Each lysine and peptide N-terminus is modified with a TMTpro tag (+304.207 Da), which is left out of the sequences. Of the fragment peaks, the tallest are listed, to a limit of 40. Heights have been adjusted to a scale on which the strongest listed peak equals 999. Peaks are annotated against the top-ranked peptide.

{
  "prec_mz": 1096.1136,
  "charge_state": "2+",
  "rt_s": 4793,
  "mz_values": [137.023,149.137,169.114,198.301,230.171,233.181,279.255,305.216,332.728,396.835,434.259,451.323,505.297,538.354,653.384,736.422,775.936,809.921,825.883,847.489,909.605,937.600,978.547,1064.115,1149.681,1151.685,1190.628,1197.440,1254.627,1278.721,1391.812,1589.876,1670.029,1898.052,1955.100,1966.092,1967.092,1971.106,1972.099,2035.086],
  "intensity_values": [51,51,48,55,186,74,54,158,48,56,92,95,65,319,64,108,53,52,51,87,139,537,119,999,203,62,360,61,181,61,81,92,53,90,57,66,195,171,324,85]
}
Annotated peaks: {"451.32": "y1 +K", "538.35": "y2 +S", "653.38": "y3 +D", "1254.63": "y8", "434.26": "b1 +E", "505.30": "b2 +A", "937.60": "b3 +K", "1149.68": "b5 +PD", "1278.72": "b6 +E", "1391.81": "b7 +L", "736.42": "y4-CH4SO", "978.55": "y6-CH4SO", "1190.63": "y8-CH4SO", "1589.88": "b9-CH4SO", "909.61": "a3", "1064.12": "parent-CH4SO++", "305.22": "tag ion"}
Peptide: EAKPDELM(+15.99)DSK (confidence 90%) or EAKPEDLM(+15.99)DSK (confidence 5%)
More than one sequence is compatible with the scan.
Modifications: oxidation on M8
Elemental formula: C76[13C]21H162N16[15N]6O31S
Error: +4.7 ppm
Share of listed intensity explained: 64%
Cleavages seen: 9 of 10
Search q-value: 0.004
Source protein: Vesicle-associated membrane protein-associated protein A (Vapa, Q9WV55)
Residues: 115-125
Protein's organism: Mus musculus

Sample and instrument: Material from Mus musculus was analysed. Recorded for this sample: run type: fraction series; material: hippocampus; fraction: 34. The digest was prepared with trypsin. Instrument: Orbitrap Exploris 480, HCD.